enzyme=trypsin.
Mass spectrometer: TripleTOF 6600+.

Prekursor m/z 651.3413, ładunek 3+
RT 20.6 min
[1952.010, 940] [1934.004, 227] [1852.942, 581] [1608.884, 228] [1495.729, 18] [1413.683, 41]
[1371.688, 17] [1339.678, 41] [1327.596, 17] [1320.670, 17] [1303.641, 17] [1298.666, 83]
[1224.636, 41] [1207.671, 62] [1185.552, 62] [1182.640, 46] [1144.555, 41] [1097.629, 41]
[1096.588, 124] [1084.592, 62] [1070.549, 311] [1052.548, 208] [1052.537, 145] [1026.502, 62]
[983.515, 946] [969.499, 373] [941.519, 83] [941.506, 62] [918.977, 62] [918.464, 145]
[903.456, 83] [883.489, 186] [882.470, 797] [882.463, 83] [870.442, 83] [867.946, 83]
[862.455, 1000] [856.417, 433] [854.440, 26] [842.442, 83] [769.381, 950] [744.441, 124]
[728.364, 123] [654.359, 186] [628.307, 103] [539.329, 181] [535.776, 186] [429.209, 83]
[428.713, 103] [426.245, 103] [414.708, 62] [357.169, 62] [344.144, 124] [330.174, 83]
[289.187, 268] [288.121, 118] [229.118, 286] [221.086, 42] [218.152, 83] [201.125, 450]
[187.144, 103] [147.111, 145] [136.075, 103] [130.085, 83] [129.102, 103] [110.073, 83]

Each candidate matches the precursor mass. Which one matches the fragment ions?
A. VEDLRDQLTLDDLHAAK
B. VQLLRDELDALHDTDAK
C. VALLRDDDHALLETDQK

A

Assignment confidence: very high
Peak assignments: 110.073 -> H immonium, 129.102 -> y1-H2O+, 130.085 -> y1-NH3+, 147.111 -> y1+, 201.125 -> a2+, 218.152 -> y2+, 229.118 -> b2+, 289.187 -> y3+, 344.144 -> b3+, 426.245 -> y4+, 428.713 -> b7++, 535.776 -> b9++, 539.329 -> y5+, 654.359 -> y6+, 728.364 -> b6+, 769.381 -> y7+, 856.417 -> b7+, 862.455 -> y15++, 867.946 -> b15++, 882.470 -> y8+, 903.456 -> b16++, 918.464 -> y16-NH3++, 941.506 -> a8+, 969.499 -> b8+, 983.515 -> y9+, 1052.537 -> b9-H2O+, 1070.549 -> b9+, 1096.588 -> y10+, 1224.636 -> y11+, 1298.666 -> b11+, 1339.678 -> y12+, 1413.683 -> b12+, 1608.884 -> y14+, 1852.942 -> y16+, 1952.010 -> p+